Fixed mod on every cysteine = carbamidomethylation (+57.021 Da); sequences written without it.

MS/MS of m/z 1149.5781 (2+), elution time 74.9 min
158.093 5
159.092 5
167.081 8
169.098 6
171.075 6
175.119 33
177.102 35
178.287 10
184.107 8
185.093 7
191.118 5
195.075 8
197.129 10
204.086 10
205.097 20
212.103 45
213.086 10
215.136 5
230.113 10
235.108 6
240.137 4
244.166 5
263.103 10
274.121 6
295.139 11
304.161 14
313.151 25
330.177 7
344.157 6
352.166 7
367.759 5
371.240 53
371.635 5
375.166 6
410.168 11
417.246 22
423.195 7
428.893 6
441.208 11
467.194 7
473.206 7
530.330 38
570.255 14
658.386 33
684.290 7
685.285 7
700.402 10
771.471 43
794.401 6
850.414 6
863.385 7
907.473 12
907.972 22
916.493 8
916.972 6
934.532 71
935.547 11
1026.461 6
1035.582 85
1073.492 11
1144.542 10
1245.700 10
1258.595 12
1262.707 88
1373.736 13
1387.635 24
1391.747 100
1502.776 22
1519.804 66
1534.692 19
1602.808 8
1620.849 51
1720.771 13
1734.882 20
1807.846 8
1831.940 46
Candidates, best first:
* GFFDPNTQENLTYLQLLER | 99%
Formula: C104H156N26O33
Monoisotopic mass: 2297.1328 Da
Explained intensity: 73%
Bonds covered: 16 of 18
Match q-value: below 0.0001
Organism: Zalophus californianus
Annotation:
  1391.747 y11
  1262.707 y10
  1035.582 y8
  934.532 y7
  1519.804 y12
  1620.849 y13
  1831.940 y15
  212.103 int PN
  771.471 y6
  530.330 y4
  177.102 a2
  175.119 y1
  658.386 y5
  313.151 int PNT
  907.972 y15-NH3^2
  417.246 y3
  1502.776 y12-NH3
  1734.882 y14
  205.097 b2
  570.255 int PNTQE
  304.161 y2
  1373.736 y11-H2O
  907.473 y15-H2O^2
  410.168 int FFD
  295.139 int PNT-H2O
  441.208 int PNTQ
  263.103 int FD
  213.086 int DP
  184.107 int PN-CO
  684.290 int PNTQEN
  185.093 int DP-CO
  352.166 b3
  467.194 b4
  235.108 int FD-CO
  344.157 int NTQ
  158.093 y1-NH3
Likely interfering peptide: ASAFNSWFENAEEDLTDPVR [z=2] - b3 230.113, y3 371.240, y6 700.402, y10 1144.542, y11 1258.595, y12 1387.635, y13 1534.692, y14 1720.771

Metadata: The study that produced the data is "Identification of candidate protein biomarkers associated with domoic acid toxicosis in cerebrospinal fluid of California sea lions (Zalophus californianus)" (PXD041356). Source organism: Zalophus californianus. Sample details: material: cerebrospinal fluid; setting: stranded animals in rehabilitation, collected post-mortem. Digested with trypsin. The mass spectrometer was Orbitrap Fusion Lumos.